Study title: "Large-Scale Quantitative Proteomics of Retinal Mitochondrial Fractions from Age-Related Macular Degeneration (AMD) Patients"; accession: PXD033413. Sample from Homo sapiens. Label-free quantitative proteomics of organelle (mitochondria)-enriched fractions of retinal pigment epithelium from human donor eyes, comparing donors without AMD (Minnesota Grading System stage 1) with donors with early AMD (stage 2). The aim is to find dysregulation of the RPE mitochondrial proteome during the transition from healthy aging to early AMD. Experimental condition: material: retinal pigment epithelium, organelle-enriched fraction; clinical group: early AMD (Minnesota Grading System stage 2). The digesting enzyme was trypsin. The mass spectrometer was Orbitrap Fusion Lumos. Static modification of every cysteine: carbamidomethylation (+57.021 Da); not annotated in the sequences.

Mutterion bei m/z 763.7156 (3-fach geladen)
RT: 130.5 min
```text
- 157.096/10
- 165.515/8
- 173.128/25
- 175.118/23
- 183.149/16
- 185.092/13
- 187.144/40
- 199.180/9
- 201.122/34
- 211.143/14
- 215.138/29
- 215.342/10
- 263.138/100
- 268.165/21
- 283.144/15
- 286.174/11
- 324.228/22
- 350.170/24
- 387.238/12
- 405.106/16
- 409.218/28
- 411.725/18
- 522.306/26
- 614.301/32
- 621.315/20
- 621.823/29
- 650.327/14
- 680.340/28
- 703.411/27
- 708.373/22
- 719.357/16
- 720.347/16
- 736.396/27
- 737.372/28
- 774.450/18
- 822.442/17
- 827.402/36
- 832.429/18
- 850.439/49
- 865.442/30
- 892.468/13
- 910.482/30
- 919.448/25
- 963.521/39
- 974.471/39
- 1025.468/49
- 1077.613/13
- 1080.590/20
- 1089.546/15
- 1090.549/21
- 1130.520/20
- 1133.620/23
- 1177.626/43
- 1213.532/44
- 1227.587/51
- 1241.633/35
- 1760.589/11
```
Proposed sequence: LGDHLNSILLGMCEDVIYAR
Confidence: secure
Theoretical neutral mass: 2288.1293 Da
Mass error: -1.9 ppm
From protein: Tyrosine-protein phosphatase non-receptor type 13 (PTPN13, Q12923)
Observed mass: 2288.125 Da
Peaks accounted for: 175.118 y1+, 405.106 int CED, 409.218 y3+, 522.306 y4+, 650.327 b6+, 720.347 y12++, 736.396 y6+, 822.442 a8+, 832.429 b8-H2O+, 850.439 b8+, 865.442 y7+, 963.521 b9+, 1025.468 y8+, 1133.620 b11+, 1213.532 y10+